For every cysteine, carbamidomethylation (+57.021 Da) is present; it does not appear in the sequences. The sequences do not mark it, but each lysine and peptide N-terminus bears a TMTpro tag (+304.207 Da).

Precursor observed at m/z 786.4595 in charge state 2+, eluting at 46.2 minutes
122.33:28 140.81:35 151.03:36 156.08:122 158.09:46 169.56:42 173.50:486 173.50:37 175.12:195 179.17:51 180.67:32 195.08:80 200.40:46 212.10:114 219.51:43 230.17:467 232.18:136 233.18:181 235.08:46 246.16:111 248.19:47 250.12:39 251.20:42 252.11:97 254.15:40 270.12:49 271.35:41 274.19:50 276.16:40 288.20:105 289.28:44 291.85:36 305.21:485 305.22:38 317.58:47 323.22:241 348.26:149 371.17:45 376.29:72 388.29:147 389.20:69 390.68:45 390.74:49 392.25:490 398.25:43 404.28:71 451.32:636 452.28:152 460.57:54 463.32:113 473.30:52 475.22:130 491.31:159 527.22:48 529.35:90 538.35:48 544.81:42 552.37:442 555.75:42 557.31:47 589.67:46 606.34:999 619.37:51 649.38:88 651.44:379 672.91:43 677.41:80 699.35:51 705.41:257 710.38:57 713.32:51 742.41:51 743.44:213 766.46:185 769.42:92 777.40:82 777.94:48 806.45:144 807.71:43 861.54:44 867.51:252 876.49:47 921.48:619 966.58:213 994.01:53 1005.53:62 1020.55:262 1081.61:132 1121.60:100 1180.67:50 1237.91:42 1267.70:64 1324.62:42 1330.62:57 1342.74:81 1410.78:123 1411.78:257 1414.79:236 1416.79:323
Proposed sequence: SVDVTDVTK
Match confidence: high
Modifications: only the fixed ones | Elemental formula: C56[13C]14H120N12[15N]4O23 | Share of listed intensity explained: 47% | Backbone bonds with an ion: 8 of 8 | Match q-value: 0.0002 | Observed mass: 1570.904 Da | Residues whose order the peaks leave open: none
Matched peaks: 305.21 = whole tag, 392.25 = b1+, 451.32 = y1+, 463.32 = a2+, 473.30 = b2-H2O+, 491.31 = b2+, 552.37 = y2+, 606.34 = b3+, 651.44 = y3+, 677.41 = a4+, 705.41 = b4+, 766.46 = y4+, 777.94 = p-NH3++, 806.45 = b5+, 867.51 = y5+, 921.48 = b6+, 966.58 = y6+, 1020.55 = b7+, 1081.61 = y7+, 1121.60 = b8+, 1180.67 = y8+

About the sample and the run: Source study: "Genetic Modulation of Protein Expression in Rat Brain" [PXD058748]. Biological source: Rattus norvegicus. Whole brain lysed in urea, Lys-C and trypsin digestion, 11-plex or 16-plex TMT labelling, offline basic reversed-phase fractionation, acidic LC-MS/MS on Orbitrap Fusion. The sample: material: whole brain. The protease used was trypsin. Acquisition: HCD on Orbitrap Fusion.